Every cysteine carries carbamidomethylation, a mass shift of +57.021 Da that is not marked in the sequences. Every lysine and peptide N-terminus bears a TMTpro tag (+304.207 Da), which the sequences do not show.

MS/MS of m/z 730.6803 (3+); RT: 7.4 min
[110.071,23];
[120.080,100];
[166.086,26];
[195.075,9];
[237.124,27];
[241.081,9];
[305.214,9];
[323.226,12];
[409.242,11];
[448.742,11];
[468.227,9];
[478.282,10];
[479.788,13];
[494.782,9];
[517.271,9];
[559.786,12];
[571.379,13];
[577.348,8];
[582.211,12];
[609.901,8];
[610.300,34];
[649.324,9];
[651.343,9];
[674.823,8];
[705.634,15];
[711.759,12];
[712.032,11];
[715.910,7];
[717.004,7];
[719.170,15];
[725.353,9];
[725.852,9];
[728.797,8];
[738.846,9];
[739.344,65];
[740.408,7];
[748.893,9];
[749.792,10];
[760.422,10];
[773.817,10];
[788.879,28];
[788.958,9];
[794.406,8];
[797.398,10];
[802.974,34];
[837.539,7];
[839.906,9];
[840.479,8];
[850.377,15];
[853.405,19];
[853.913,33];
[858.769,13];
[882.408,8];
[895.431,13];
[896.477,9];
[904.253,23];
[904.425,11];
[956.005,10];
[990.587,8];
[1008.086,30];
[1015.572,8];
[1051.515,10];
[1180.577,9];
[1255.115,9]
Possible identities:
#1 PEEVHHGEEEVETFAF: 99%
Molecular formula: C92[13C]7H141N21[15N]2O33
Explained intensity: 42%
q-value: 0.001
Neutral mass: 2189.019 Da
Fragment matches: y1 (166.086) | y2 (237.124) | b5 (896.477) | b5(2+) (448.742) | b6(2+) (517.271) | b8(2+) (610.300) | b9(2+) (674.823) | b10(2+) (739.344) | b11(2+) (788.879) | b12(2+) (853.405) | H immonium (110.071) | F immonium (120.080) | whole tag (305.214) | b12(2+) M+1 (853.913)

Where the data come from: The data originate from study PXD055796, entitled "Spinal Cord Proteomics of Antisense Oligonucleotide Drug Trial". Sample species: Homo sapiens. Experimental condition: run type: fraction series; material: spinal cord tissue; extract: high-pH reversed-phase peptide fraction; fraction: 23. Enzyme: trypsin. Spectra were acquired by HCD fragmentation; the instrument was Orbitrap Astral.